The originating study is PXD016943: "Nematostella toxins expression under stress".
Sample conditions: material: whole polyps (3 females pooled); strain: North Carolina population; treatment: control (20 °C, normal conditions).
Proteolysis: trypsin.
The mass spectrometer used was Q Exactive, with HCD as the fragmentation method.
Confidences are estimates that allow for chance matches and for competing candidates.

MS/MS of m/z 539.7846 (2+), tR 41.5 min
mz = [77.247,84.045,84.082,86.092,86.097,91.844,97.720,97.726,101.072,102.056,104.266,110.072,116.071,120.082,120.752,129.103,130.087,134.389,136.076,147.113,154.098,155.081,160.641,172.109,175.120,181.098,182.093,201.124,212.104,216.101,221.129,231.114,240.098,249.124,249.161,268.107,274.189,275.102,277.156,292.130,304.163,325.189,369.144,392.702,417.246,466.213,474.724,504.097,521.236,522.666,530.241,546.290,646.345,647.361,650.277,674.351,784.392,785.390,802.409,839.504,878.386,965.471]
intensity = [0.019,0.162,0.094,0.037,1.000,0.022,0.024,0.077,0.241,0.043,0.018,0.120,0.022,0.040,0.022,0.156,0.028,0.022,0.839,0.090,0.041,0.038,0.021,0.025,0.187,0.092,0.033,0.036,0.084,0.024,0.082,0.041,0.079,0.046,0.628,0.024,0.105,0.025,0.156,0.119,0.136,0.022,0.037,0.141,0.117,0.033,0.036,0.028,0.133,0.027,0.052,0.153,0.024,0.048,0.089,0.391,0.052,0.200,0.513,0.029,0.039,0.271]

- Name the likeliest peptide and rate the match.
  1) IYQQEIER (99%)

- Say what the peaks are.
  imm. E-H2O 84.045, imm. L/I 86.097, imm. Q 101.072, imm. E 102.056, imm. Y 136.076, y1 175.120, a2 249.161, b2 277.156, YQ internal 292.130, y2 304.163, y6-H2O^2+ 392.702, y3 417.246, y7-NH3^2+ 474.724, y4 546.290, y5 674.351, y6-H2O 784.392, y6 802.409, y7 965.471

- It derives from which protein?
  Uncharacterized protein (NEMVEDRAFT_v1g93924, A7RUG0), residues 270 to 277 (not unique: other genes encoding it, 1).